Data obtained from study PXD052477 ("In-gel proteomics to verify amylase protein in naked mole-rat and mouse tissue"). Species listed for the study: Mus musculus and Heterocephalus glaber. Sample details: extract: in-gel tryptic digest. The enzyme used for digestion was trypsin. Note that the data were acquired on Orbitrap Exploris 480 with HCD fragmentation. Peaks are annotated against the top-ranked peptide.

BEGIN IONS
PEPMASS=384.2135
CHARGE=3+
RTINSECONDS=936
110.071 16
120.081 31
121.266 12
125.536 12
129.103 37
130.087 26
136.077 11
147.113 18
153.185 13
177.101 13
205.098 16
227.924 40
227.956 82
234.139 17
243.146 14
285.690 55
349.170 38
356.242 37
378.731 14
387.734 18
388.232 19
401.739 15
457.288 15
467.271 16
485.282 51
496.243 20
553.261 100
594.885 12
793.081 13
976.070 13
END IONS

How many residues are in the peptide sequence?
It contains 10 residues.

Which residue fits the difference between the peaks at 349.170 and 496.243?
The step is 147.073; phenylalanine (F) has residue mass 147.068 and matches it.

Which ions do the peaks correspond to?
y1 = 147.113 | y3 = 349.170 | y4 = 496.243 | y5 = 553.261 | b3 = 356.242 | b4 = 485.282 | b4^2+ = 243.146 | b7^2+ = 401.739 | y1-H2O = 129.103 | y1-NH3 = 130.087 | b4-H2O = 467.271 | b4-H2O^2+ = 234.139 | a4 = 457.288 | int GF-CO = 177.101 | int GF = 205.098 | Imm-F = 120.081

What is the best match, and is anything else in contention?
RAKEIGFSDK [0.99]